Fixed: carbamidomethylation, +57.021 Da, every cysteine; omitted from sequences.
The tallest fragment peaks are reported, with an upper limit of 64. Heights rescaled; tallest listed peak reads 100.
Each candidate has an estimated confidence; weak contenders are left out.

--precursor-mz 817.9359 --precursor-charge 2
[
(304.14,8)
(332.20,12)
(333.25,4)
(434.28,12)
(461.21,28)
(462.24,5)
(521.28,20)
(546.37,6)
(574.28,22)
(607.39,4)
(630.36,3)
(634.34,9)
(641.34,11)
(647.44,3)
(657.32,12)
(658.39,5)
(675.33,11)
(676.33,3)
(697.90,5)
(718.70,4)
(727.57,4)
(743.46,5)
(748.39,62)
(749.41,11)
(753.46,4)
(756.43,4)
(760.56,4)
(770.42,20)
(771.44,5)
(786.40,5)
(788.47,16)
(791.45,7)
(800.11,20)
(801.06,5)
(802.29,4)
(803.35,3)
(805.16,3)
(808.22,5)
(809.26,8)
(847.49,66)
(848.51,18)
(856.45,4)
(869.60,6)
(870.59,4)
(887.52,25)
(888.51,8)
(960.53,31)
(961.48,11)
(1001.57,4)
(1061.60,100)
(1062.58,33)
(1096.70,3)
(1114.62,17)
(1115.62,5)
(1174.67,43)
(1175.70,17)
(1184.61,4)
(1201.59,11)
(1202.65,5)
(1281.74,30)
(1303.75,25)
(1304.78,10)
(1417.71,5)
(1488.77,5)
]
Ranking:
1. W[Dioxidation]LEITLVNLSTDAK (confidence 0.90)
Mods: dioxidation on W1
Intensity explained: 84%
Bond coverage: 11 of 13
Residues whose order the peaks leave open: W1-L2, T11-D12
Peak labels: a_2 = 304.14 | b_2 = 332.20 | y_4 = 434.28 | b_3 = 461.21 | b_3 M+1 = 462.24 | y_5 = 521.28 | a_4 = 546.37 | b_4 = 574.28 | y_6 = 634.34 | a_5 = 647.44 | b_5-H2O = 657.32 | b_5-H2O M+1 = 658.39 | b_5 = 675.33 | b_5 M+1 = 676.33 | y_7 = 748.39 | y_7 M+1 = 749.41 | a_6 = 760.56 | b_6-H2O = 770.42 | b_6 = 788.47 | parent-H2O 2+ = 809.26 | y_8 = 847.49 | y_8 M+1 = 848.51 | b_7-H2O = 869.60 | b_7-H2O M+1 = 870.59 | b_7 = 887.52 | b_7 M+1 = 888.51 | y_9 = 960.53 | y_9 M+1 = 961.48 | b_8 = 1001.57 | y_10 = 1061.60 | y_10 M+1 = 1062.58 | b_9-H2O = 1096.70 | b_9 = 1114.62 | b_9 M+1 = 1115.62 | y_11 = 1174.67 | y_11 M+1 = 1175.70 | b_10-NH3 = 1184.61 | b_10 = 1201.59 | b_10 M+1 = 1202.65 | y_12 = 1303.75 | y_12 M+1 = 1304.78 | b_12 = 1417.71 | b_13 = 1488.77

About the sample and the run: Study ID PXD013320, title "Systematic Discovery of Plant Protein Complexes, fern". The sample is from Ceratopteris richardii. The sample: run type: fraction series; material: frond extract; extract: native extract, size exclusion chromatography. Cleavage enzyme: trypsin. Acquisition instrument: Orbitrap Fusion. MS2 resolution: low (0.5 m/z tolerance).